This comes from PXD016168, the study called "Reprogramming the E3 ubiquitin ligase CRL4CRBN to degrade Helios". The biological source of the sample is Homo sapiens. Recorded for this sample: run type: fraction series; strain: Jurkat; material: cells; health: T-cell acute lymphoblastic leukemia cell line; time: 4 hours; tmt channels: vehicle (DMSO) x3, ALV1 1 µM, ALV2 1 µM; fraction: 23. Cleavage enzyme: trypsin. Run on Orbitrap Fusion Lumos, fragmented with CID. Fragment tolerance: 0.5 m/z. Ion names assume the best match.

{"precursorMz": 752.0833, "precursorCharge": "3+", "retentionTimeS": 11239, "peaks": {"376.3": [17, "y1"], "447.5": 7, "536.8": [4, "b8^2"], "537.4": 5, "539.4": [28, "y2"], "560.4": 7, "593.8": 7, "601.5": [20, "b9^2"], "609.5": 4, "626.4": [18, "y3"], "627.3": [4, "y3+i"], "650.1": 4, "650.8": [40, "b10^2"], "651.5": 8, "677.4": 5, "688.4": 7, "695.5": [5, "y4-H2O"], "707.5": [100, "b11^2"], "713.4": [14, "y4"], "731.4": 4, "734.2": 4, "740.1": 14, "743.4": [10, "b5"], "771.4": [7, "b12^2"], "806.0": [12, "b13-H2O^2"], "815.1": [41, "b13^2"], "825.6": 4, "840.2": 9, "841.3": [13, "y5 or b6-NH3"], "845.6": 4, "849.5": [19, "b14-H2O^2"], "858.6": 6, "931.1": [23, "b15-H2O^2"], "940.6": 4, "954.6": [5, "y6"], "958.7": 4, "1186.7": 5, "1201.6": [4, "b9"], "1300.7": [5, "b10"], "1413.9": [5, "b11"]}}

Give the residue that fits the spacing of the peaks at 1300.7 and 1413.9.
The observed gap, 113.2, agrees with the residue mass of leucine or isoleucine (L/I), 113.1.

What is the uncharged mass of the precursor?
Computed: 2253.228 Da. Method: (m/z − 1.00728) × 3.

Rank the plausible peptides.
(tmt)-NASLQDTLEVLQSSYK(tmt), confident

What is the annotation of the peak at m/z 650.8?
The ion b10^2 accounts for m/z 650.8: the first 10 residues (NASLQDTLEV), charge 2+.

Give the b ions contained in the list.
b5, b8, b9, b10, b11, b12 and b13.

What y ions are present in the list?
y1, y2, y3, y4 and y6.

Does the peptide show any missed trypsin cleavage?
No missed sites.